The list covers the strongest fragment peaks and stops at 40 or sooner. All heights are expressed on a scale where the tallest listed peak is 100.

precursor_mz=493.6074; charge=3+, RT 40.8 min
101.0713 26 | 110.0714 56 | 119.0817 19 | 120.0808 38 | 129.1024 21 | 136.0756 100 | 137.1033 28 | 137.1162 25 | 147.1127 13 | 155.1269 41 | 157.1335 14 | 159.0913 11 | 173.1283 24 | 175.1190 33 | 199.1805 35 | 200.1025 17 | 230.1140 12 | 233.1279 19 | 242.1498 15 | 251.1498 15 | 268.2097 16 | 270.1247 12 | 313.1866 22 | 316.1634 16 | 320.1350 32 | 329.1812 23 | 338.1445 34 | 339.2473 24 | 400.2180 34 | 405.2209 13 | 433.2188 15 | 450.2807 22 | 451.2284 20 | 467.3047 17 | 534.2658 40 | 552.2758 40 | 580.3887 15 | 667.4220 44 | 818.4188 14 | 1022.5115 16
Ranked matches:
#1 EAHLTPYSLQAIK[Label:13C(6)15N(2)], probability 0.99
Mods: a heavy SILAC label on K13; Formula: C61[13C]6H107N15[15N]2O20; Error: -1.1 ppm; Matched intensity: 69%; Cleavages seen: 9 of 12; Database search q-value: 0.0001; From protein: Replication factor C subunit 1 (RFC1, P35251); Protein positions: 1069-1081; Precursor neutral mass: 1477.800 Da
Ion assignments:
101.0713: imm(Q)
110.0714: imm(H)
136.0756: imm(Y)
137.1162: y1-H2O
155.1269: y1
200.1025: int. QA
242.1498: int. LQ
251.1498: int. HL
268.2097: y2
313.1866: int. LQA
316.1634: b6-H2O(2+)
320.1350: b3-H2O
329.1812: int. SLQ
338.1445: b3
339.2473: y3
400.2180: int. SLQA
433.2188: b4-H2O
450.2807: y4-NH3
451.2284: b4
467.3047: y4
534.2658: b5-H2O
552.2758: b5
580.3887: y5
667.4220: y6

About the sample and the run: Species of origin: Homo sapiens. The sample: strain: HEK293T; material: nuclear extract pull-down; extract: mononucleosome pull-down, in-gel digest; bait: H2AK119ub1 mononucleosome and unmodified H2A mononucleosome mixed. Digested with trypsin. Fragmentation: HCD; instrument: Q Exactive.